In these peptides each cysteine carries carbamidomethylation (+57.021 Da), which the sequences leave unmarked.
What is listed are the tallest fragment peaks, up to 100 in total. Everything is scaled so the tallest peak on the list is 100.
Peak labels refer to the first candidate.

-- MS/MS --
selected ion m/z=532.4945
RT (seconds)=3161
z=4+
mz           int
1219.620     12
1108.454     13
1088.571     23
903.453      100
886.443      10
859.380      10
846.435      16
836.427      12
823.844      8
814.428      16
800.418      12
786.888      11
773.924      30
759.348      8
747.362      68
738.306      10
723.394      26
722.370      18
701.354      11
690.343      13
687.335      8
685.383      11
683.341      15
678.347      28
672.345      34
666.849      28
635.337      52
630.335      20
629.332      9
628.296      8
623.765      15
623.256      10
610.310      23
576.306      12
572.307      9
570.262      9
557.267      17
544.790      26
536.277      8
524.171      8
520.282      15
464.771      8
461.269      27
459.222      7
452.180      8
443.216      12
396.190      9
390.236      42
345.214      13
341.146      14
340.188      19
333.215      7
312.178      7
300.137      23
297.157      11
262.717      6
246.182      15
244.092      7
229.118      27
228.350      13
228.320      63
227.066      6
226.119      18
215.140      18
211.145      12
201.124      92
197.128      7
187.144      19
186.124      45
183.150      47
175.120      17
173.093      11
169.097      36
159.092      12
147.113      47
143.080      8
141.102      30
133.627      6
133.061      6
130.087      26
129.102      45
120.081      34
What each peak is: 175.120 = y1 +R, 312.178 = y2 +H, 443.216 = y3 +M, 557.267 = y4 +N, 396.190 = y6 2+ +SF, 1108.454 = y9 +DDS, 623.256 = y10 2+ +H, 738.306 = y12 2+ +TE, 211.145 = b2 +PI, 340.188 = b3 +E, 183.150 = a2, 120.081 = imm F
Possible identities:
1) PIEAAAVTEHDDSSFNMHR - 90%
Formula: C89H135N27O32S
Precursor error: +0.1 ppm
Share of listed intensity explained: 12%
Bonds covered: 10 of 18
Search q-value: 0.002
Source protein: Multifunctional fusion protein (msrAB, A0AAX2IZY8)
Location: 450-468
Taxon: Kingella kingae
Precursor neutral mass: 2125.949 Da

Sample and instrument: Sample species: Kingella kingae PYKK081. Sample details: strain: KK03; genotype: wild type; material: purified type IV pili; medium: chocolate agar. The proteins were cleaved with trypsin. Mass spectrometer used: Orbitrap Exploris 480.